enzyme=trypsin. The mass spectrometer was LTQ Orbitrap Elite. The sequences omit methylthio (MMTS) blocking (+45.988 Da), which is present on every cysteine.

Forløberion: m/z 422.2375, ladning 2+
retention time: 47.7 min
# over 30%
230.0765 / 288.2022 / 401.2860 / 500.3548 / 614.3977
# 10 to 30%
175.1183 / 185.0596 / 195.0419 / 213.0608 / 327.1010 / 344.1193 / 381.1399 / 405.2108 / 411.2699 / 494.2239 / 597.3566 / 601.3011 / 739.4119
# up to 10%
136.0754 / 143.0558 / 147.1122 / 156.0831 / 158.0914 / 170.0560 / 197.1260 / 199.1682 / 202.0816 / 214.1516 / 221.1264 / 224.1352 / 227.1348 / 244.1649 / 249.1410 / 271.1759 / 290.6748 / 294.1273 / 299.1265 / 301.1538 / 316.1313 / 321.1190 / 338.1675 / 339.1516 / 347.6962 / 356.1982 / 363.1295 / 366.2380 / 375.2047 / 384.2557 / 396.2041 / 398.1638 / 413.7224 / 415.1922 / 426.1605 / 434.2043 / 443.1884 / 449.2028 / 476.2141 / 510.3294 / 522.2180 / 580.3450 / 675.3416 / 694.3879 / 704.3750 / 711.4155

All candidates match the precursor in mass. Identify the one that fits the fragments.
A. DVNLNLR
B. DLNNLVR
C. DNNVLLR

C, DNNVLLR. Count of matched b and y ions: 2 for A, 1 for B and 8 for C.

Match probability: 99%
Explained peaks:
- y(1)-NH3, 158.0914
- y(1), 175.1183
- a(2), 202.0816
- b(2), 230.0765
- y(2)-NH3, 271.1759
- y(2), 288.2022
- b(3), 344.1193
- y(3)-NH3, 384.2557
- y(3), 401.2860
- precursor-NH3^2, 413.7224
- a(4), 415.1922
- b(4)-NH3, 426.1605
- b(4), 443.1884
- y(4), 500.3548
- y(5), 614.3977
- y(6)-NH3, 711.4155